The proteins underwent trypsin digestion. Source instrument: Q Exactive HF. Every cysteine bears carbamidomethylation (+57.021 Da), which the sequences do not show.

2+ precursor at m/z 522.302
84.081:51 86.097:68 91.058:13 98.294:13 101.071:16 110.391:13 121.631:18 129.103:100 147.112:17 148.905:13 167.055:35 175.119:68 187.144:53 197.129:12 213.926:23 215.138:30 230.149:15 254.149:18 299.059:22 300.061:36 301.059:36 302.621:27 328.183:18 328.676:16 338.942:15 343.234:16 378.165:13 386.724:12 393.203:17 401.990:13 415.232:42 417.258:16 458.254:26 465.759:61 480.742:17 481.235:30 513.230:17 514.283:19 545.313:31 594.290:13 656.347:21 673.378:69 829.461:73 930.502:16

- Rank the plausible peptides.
  LTGVQQGGKR
Probability: 0.99

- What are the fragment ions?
  84.08 (K-NH3 immonium), 86.10 (L/I immonium), 101.07 (Q immonium), 175.12 (y1+), 187.14 (a2+), 197.13 (b2-H2O+), 215.14 (b2+), 254.15 (b3-H2O+), 328.68 (y6-NH3++), 386.72 (y7++), 415.23 (y8++), 417.26 (y4+), 465.76 (y9++), 545.31 (y5+), 656.35 (y6-NH3+), 673.38 (y6+), 829.46 (y8+), 930.50 (y9+)